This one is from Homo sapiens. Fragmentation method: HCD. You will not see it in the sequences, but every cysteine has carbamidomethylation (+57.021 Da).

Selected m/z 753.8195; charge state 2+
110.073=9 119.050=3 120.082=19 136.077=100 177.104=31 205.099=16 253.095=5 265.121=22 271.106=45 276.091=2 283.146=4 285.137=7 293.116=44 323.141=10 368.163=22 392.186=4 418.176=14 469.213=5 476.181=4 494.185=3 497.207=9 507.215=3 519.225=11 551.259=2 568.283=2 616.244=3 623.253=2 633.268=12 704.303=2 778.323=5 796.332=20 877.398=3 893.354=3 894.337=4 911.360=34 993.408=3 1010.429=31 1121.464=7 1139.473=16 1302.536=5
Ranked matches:
#1 GFYEVDYNTFHD (confidence 0.99)
Error: +9.6 ppm; Intensity explained: 93%; Bond coverage: 9 of 11
Matched peaks:
- y(2), 271.106
- y(3), 418.176
- y(4), 519.225
- y(5), 633.268
- y(6), 796.332
- y(7), 911.360
- y(8), 1010.429
- y(9), 1139.473
- y(10), 1302.536
- b(2), 205.099
- b(3), 368.163
- b(4), 497.207
- y(2)-H2O, 253.095
- y(5)-NH3, 616.244
- y(6)-H2O, 778.323
- y(7)-H2O, 893.354
- y(7)-NH3, 894.337
- y(8)-NH3, 993.408
- y(9)-H2O, 1121.464
- a(2), 177.104
- a(4), 469.213
- YE-CO internal, 265.121
- FH internal, 285.137
- YE internal, 293.116
- YEV internal, 392.186
- YEVD internal, 507.215
- imm(H), 110.073
- imm(F), 120.082
- imm(Y), 136.077